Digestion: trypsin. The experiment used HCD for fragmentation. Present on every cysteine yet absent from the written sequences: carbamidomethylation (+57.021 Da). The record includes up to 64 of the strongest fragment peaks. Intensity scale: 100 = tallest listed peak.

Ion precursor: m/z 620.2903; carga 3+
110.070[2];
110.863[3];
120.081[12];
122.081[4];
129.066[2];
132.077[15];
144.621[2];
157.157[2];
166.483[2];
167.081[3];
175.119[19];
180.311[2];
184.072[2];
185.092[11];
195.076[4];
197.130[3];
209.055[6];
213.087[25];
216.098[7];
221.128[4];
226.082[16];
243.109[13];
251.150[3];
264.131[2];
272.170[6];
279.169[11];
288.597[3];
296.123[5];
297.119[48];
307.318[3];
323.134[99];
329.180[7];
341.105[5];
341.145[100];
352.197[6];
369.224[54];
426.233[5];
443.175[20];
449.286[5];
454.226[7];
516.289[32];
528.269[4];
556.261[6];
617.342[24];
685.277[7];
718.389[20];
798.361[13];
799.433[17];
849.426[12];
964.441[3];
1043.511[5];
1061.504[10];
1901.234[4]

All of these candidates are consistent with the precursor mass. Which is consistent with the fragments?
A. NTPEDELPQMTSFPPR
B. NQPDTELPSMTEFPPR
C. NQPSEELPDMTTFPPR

The answer is C.

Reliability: 99%
Peak identities: Imm-F = 120.081, internal PS-H2O = 167.081, y1 = 175.119, internal PS = 185.092, internal PD = 213.087, b2-NH3 = 226.082, b2 = 243.109, y2 = 272.170, b3-NH3 = 323.134, y3-NH3 = 352.197, y3 = 369.224, internal PSEE = 443.175, y4 = 516.289, internal PSEEL = 556.261, y5 = 617.342, b6 = 685.277, y6 = 718.389, b7 = 798.361, y7 = 849.426, y8 = 964.441, y9-H2O = 1043.511, y9 = 1061.504